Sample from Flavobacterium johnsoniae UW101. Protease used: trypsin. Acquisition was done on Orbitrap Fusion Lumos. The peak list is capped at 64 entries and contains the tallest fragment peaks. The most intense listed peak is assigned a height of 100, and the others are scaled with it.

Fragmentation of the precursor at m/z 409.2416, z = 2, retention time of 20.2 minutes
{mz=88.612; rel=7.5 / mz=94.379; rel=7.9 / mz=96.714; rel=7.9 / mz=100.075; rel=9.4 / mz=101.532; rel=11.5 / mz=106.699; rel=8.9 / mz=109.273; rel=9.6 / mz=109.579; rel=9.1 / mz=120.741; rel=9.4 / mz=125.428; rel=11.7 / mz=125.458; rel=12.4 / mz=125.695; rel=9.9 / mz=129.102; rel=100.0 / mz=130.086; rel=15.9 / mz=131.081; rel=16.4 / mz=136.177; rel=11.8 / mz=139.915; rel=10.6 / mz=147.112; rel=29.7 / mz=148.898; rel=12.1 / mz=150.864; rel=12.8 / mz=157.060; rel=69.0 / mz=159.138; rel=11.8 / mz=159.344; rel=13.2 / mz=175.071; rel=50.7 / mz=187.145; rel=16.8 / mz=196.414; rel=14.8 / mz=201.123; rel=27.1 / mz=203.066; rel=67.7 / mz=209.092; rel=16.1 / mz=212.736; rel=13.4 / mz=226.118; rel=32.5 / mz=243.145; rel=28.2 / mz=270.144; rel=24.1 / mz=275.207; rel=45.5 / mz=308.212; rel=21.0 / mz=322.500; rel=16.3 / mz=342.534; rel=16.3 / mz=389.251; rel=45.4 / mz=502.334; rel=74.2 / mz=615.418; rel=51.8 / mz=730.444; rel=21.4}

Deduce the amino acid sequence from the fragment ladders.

The precursor at m/z 409.2416, charge 2+, has a neutral mass of 816.469 Da.

y ions read from the C-terminal end; the starting point is water plus a proton (19.018):
y1 147.112: +128.094 = K
y2 275.207: +128.095 = K
y3 389.251: +114.044 = N
y4 502.334: +113.083 = L/I
y5 615.418: +113.084 = L/I
y6 730.444: +115.026 = D
What is left from the last y ion to MH+: 87.03 = S

The matching sequence is SDLLNKK, which has a calculated mass of 816.471 Da. Note that the steps do not separate L from I.

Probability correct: 0.99
Annotated peaks:
| m/z | ion |
|---|---|
| 129.10 | y1-H2O |
| 130.09 | y1-NH3 |
| 147.11 | y1 |
| 175.07 | a2 |
| 203.07 | b2 |
| 243.15 | int NK |
| 275.21 | y2 |
| 308.21 | y5²⁺ |
| 389.25 | y3 |
| 502.33 | y4 |
| 615.42 | y5 |
| 730.44 | y6 |